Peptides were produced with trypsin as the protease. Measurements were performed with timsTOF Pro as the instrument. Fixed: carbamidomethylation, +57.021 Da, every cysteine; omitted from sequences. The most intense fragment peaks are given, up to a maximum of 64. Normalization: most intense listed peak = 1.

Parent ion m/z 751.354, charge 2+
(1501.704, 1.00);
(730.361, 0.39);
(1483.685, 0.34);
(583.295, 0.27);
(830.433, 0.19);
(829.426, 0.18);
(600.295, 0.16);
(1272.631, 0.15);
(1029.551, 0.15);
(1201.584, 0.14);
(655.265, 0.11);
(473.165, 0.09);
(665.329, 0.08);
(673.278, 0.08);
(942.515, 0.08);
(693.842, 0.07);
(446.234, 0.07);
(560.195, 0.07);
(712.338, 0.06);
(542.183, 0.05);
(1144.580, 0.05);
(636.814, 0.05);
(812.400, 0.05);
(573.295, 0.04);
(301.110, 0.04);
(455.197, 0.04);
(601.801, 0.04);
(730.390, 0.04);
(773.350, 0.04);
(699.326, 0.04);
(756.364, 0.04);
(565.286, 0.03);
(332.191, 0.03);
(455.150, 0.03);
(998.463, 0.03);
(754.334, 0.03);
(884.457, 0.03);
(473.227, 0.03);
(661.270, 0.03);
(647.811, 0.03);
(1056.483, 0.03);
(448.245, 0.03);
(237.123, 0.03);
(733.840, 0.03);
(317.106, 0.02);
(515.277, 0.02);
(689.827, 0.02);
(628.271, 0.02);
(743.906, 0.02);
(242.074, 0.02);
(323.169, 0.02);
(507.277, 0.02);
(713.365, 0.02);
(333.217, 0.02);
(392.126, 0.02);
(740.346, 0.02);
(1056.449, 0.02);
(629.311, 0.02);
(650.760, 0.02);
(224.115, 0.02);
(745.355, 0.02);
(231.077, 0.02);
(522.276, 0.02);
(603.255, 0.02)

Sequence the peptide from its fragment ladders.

The 2+ precursor at m/z 751.354 corresponds to a neutral mass of 1500.693 Da.

y fragments, read from the C-terminus, starting with one water and one proton (19.018):
y(n) 332.191: +313.173 = unidentified residues
y(n) 446.234: +114.043 = N
y(n) 583.295: +137.061 = H
y(n) 730.361: +147.066 = F
y(n) 829.426: +99.065 = V
y(n) 942.515: +113.089 = L/I
y(n) 1029.551: +87.036 = S
y(n) 1144.580: +115.029 = D
y(n) 1201.584: +57.004 = G
y(n) 1272.631: +71.047 = A
Between the last y ion and the whole peptide (MH+): 229.07 = tentatively D + N, order unknown

The b ions, taken from the N-terminus, build up from a proton (1.007):
b(n) 301.110: +300.103 = tentatively H + Y, or N + W, order unknown
b(n) 473.165: +172.055 = tentatively D + G, order unknown
b(n) 560.195: +87.030 = S
b(n) 673.278: +113.083 = L/I
b(n) 1056.483: +383.205 = unidentified residues

Sequence with mass gaps: (229.07 Da)AGDSLVFHN(313.173 Da). Any L could be I.

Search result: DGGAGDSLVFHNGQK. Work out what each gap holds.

- DGG: calculated 229.070, observed 229.07
- GQK: calculated 313.175, observed 313.173
Whole peptide: calculated 1500.696 Da, measured 1500.693.

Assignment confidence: 99%
Ion assignments: 301.110 [b4], 332.191 [y3], 446.234 [y4], 455.150 [b6-H2O], 473.165 [b6], 515.277 [y9^2], 542.183 [b7-H2O], 560.195 [b7], 583.295 [y5], 636.814 [y12^2], 655.265 [b8-H2O], 665.329 [y13^2], 673.278 [b8], 693.842 [y14^2], 730.361 [y6], 754.334 [b9-H2O], 812.400 [y7-NH3], 829.426 [y7], 830.433 [y7 isotope], 942.515 [y8], 1029.551 [y9], 1056.483 [b11], 1144.580 [y10], 1201.584 [y11], 1272.631 [y12], 1501.704 [precursor]